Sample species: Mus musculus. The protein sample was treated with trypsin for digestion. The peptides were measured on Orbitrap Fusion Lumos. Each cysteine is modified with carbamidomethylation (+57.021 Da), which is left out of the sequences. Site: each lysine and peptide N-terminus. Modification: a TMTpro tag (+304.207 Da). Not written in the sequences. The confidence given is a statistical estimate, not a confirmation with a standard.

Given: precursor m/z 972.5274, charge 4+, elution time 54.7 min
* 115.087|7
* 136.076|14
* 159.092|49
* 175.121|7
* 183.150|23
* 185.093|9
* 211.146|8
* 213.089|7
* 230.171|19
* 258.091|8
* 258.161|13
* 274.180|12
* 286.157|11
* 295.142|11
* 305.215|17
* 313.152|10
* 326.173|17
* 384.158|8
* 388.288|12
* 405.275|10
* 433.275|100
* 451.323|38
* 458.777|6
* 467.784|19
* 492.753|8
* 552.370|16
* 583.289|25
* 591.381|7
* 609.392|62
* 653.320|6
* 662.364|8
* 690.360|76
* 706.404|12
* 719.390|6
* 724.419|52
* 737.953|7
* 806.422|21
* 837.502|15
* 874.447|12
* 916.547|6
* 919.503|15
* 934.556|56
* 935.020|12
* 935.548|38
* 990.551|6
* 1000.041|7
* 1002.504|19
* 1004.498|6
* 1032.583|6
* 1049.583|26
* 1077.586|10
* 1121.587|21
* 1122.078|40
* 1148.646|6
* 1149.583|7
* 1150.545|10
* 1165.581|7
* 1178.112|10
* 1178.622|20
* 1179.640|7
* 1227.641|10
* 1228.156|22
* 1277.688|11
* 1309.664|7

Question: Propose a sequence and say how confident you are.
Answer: {"QPCPSQYSAIKEEDLVVWVDPLDGTK": "99%"}

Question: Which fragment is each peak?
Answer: 136.08 (Imm-Y) | 159.09 (Imm-W) | 183.15 (internal-PL-CO) | 185.09 (internal-PS) | 211.15 (internal-PL) | 213.09 (internal-DP) | 258.09 (internal-PC) | 258.16 (internal-VW-CO) | 286.16 (internal-VW) | 295.14 (internal-PSQ-H2O) | 305.22 (intact tag) | 313.15 (internal-PSQ) | 326.17 (internal-DPL) | 405.28 (a1) | 433.28 (b1) | 451.32 (y1) | 458.78 (y6-H2O++) | 467.78 (y6++) | 552.37 (y2) | 591.38 (y3-H2O) | 609.39 (y3) | 662.36 (a3) | 690.36 (b3) | 706.40 (y4-H2O) | 724.42 (y4) | 806.42 (internal-KEED) | 837.50 (y5) | 874.45 (b5) | 916.55 (y6-H2O) | 934.56 (y6) | 935.02 (b11++) | 1002.50 (b6) | 1049.58 (y7) | 1121.59 (b14++) | 1148.65 (y8) | 1165.58 (b7) | 1178.11 (b15++) | 1178.62 (b15++ M+1) | 1227.64 (b16++)

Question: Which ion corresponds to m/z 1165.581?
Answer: m/z: 1165.581 | Ion: b7 | Description: the first 7 residues (QPCPSQY), charge 1+

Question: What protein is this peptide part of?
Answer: 3'(2'),5'-bisphosphate nucleotidase 1 (Bpnt1, Q9Z0S1), residues 98 to 123.